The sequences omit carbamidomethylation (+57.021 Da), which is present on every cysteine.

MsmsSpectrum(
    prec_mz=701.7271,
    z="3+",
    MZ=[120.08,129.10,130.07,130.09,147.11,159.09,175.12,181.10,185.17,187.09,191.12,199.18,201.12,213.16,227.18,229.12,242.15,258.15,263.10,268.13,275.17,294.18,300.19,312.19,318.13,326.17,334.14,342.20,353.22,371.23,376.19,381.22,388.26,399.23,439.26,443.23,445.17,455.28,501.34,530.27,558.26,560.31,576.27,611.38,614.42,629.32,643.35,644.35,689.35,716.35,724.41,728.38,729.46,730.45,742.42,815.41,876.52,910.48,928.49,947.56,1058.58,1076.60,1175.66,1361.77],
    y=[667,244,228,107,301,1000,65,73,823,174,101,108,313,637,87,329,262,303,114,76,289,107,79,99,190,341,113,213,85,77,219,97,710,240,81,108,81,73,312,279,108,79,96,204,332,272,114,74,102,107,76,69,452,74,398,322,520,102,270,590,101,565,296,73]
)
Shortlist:
- IVSPTLMWVEAFDLILQK, probability 50%
- IVSPTIMWVEAFDLILQK, probability 50%
Measured neutral mass: 2102.159 Da
Ions assigned, assuming the first:
147.11: y1
275.17: y2
388.26: y3
501.34: y4
614.42: y5
729.46: y6
876.52: y7
947.56: y8
1076.60: y9
1175.66: y10
1361.77: y11
213.16: b2
300.19: b3
611.38: b6
742.42: b7
928.49: b8
129.10: y1-18
130.09: y1-17
258.15: y2-17
371.23: y3-17
724.41: b7-18
910.48: b8-18
185.17: a2
199.18: internal LI-28
201.12: internal VE-28
227.18: internal LI
229.12: internal VE
242.15: internal LQ
263.10: internal FD
294.18: internal PTL-18
312.19: internal PTL
318.13: internal MW
334.14: internal AFD
342.20: internal DLI
376.19: internal FDL
399.23: internal SPTL
443.23: internal PTLM
728.38: internal PTLMWV
120.08: imm F
159.09: imm W

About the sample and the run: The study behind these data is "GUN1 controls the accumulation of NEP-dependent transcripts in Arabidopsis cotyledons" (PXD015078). Species: Arabidopsis thaliana. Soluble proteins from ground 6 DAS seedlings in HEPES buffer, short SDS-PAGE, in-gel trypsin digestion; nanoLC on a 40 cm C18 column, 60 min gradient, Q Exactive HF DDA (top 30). The sample: strain: Col-0; genotype: wild type; material: seedlings (cotyledons); treatment: lincomycin; time: 6 days after sowing; extract: soluble protein fraction. Digestion protease: trypsin.